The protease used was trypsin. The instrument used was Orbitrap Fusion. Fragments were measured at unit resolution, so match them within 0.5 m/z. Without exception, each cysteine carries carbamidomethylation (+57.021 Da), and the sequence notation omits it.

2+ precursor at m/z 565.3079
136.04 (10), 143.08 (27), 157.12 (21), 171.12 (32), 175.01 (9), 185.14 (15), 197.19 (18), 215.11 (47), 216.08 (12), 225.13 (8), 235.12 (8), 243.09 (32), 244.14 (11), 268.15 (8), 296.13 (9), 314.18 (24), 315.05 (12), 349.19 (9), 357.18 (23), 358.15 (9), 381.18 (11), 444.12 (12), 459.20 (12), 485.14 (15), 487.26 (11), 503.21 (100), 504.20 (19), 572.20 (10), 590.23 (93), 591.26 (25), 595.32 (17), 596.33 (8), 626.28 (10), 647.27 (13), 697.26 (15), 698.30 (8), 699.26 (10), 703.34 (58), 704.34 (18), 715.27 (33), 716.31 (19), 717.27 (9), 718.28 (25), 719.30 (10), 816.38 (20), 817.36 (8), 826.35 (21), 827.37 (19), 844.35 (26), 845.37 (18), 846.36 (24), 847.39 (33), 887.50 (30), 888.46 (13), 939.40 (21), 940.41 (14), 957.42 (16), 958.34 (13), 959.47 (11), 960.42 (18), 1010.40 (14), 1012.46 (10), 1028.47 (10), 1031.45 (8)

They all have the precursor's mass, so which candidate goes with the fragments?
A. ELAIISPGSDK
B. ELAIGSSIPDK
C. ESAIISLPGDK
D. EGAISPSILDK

Answer: A (ELAIISPGSDK).

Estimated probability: 99%
Assignments:
  503.21 y5
  590.23 y6
  703.34 y7
  215.11 a2
  243.09 b2
  887.50 y9
  591.26 y6 iso1
  314.18 b3
  816.38 y8
  504.20 y5 iso1
  704.34 y7 iso1
  888.46 y9 iso1
  572.20 y6-H2O
  296.13 b3-H2O
  349.19 y3
  225.13 b2-H2O
  817.36 y8 iso1